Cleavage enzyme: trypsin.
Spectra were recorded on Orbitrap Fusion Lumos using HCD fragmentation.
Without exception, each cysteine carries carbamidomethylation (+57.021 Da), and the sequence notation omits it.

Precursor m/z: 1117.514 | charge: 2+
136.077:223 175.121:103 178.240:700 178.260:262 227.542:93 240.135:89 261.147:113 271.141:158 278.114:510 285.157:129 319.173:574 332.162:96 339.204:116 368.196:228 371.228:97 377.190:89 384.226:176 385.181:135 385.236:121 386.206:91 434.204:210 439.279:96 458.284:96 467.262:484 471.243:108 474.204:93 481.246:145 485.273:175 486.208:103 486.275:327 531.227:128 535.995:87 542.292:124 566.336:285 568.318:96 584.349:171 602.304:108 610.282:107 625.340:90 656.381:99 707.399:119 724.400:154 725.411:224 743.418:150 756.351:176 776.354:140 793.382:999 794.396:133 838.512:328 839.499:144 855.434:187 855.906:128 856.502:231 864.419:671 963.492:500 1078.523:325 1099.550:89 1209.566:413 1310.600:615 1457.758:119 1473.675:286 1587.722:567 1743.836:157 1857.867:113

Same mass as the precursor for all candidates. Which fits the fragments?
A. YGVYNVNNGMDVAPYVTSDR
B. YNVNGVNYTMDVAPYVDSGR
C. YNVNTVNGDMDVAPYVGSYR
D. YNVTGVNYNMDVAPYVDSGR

B

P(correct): 0.99
Fragment ions:
- 136.077: Y immonium
- 175.121: y1
- 271.141: VNG internal
- 278.114: b2
- 319.173: y3
- 332.162: APY internal
- 377.190: b3
- 434.204: y4
- 474.204: b4-NH3
- 531.227: b5-NH3
- 776.354: y7-NH3
- 793.382: y7
- 864.419: y8
- 963.492: y9
- 1078.523: y10
- 1209.566: y11
- 1310.600: y12
- 1473.675: y13
- 1587.722: y14
- 1743.836: y16
- 1857.867: y17